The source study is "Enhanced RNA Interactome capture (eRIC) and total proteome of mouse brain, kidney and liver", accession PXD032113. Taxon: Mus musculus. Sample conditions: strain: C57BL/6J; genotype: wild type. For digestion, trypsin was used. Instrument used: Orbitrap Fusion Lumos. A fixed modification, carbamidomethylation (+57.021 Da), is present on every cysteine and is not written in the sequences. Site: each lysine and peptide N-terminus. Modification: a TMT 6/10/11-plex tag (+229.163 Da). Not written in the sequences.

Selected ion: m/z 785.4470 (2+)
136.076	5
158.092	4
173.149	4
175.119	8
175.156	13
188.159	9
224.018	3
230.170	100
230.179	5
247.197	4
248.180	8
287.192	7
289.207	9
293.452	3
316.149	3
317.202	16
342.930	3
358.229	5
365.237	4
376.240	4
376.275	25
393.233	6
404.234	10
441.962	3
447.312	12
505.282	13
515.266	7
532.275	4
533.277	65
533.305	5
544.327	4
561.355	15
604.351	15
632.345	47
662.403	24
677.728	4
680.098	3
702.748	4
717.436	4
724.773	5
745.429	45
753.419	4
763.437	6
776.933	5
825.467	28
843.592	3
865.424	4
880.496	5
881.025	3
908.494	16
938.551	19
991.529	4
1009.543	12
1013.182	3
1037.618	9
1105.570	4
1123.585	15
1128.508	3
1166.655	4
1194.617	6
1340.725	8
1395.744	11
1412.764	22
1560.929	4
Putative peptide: SSEVLYTNAK - very high, 99%
PTMs: only the fixed ones; Formula: C64[13C]8H118N14[15N]2O22; Cleavages seen: 9 of 9; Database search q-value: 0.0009; From protein: Nesprin-2 (Syne2, Q6ZWQ0); Position in protein: 6151-6160; Specificity: one end was not made by the enzyme; Residues the ladder does not order: none
Peak assignments:
imm Y 136.076
whole tag 230.170
a1 289.207
int SEV 316.149
b1 317.202
a2 376.240
y1 376.275
b2 404.234
y2 447.312
a3 505.282
b3-H2O 515.266
b3 533.277
y3-NH3 544.327
y3 561.355
a4 604.351
b4 632.345
y4 662.403
a5 717.436
b5 745.429
precursor-NH3^2 776.933
y5 825.467
a6 880.496
b6 908.494
y6 938.551
b7-H2O 991.529
b7 1009.543
y7 1037.618
b8-H2O 1105.570
b8 1123.585
y8 1166.655
b9 1194.617